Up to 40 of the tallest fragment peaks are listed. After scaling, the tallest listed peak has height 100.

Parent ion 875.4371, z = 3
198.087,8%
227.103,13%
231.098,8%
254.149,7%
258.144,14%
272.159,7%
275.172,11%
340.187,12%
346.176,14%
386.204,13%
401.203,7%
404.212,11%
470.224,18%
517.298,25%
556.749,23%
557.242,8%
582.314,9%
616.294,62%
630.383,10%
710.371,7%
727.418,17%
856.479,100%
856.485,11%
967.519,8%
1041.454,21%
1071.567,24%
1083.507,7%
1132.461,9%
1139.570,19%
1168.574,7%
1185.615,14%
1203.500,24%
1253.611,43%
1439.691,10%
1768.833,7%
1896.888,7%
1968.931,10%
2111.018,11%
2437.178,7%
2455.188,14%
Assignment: AVTELGRPDAENWNSQPEILEQK (prob. 99%)
Modified residues: none | Formula: C113H178N32O40 | Theoretical neutral mass: 2623.2878 Da | Share of listed intensity explained: 64% | Cleavages seen: 13 of 22 | From protein: H-2 class II histocompatibility antigen, E-Q beta chain (P20040) | Measured neutral mass: 2623.289 Da | Order not shown by the fragments: A1-T3, G6-R7, P8-E11, S15-Q16, P17-E18, Q22-K23
Explained peaks:
856.479  y7+
1253.611  b12+
517.298  y4+
1071.567  y9+
1139.570  b11+
727.418  b7+
1185.615  y10+
258.144  y2-NH3+
227.103  internal-PE
386.204  y3-H2O+
340.187  internal-PEI
2111.018  y18+
404.212  y3+
275.172  y2+
630.383  y5+
1439.691  b13+
582.314  internal-PEILE
967.519  y8-NH3+
231.098  internal-TE
272.159  b3+
2437.178  y21-NH3+
254.149  b3-H2O+
401.203  b4+
1768.833  b16+
1168.574  y10-NH3+
710.371  internal-PEILEQ

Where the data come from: Sample from Mus musculus. Experimental condition: strain: NOD; material: pancreatic islets. Digestion: trypsin. The mass spectrometer was timsTOF. Peaks come from MaxQuant's processed lists, in which most multiply charged fragments are given as 1+.